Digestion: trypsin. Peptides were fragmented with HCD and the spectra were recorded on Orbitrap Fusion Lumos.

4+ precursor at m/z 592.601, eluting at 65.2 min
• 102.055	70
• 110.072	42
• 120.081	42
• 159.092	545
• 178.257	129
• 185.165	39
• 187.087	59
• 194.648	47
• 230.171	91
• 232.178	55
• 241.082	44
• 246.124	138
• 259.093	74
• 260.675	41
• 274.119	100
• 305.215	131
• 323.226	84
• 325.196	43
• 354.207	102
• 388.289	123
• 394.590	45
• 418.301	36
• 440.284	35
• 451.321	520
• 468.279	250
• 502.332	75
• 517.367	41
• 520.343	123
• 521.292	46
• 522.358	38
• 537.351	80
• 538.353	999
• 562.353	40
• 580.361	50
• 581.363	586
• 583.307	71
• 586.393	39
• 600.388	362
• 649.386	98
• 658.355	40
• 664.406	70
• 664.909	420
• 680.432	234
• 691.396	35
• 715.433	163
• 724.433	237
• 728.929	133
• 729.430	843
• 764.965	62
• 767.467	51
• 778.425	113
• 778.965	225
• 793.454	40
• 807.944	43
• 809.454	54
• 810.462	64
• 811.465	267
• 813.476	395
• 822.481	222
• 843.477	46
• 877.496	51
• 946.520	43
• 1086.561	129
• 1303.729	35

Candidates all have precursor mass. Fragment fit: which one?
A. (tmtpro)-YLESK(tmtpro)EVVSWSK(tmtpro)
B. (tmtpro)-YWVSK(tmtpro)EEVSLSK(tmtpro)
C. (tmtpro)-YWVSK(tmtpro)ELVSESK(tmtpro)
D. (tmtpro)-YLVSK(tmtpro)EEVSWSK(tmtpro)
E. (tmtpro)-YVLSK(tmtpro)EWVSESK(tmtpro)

D
A count of matched b and y ions gives 9 for A, 3 for B, 3 for C, 13 for D and 7 for E.

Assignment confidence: 99%
Fragment assignments: 451.32 [y(1)] | 538.35 [y(2)] | 724.43 [y(3)] | 811.47 [y(4)] | 468.28 [b(1)] | 581.36 [b(2)] | 680.43 [b(3)] | 767.47 [b(4)] | 600.39 [b(5)++] | 664.91 [b(6)++] | 729.43 [b(7)++] | 778.97 [b(8)++] | 822.48 [b(9)++] | 520.34 [y(2)-H2O] | 260.68 [y(2)-H2O++] | 354.21 [y(3)-NH3++] | 793.45 [y(4)-H2O] | 813.48 [b(9)-H2O++] | 440.28 [a(1)] | 241.08 [internal-EE-H2O] | 246.12 [internal-SW-CO] | 259.09 [internal-EE] | 274.12 [internal-SW] | 562.35 [internal-K(tmtpro)E] | 649.39 [internal-SK(tmtpro)E] | 691.40 [internal-K(tmtpro)EE] | 778.43 [internal-SK(tmtpro)EE] | 102.06 [immonium E] | 159.09 [immonium W] | 305.22 [whole tag]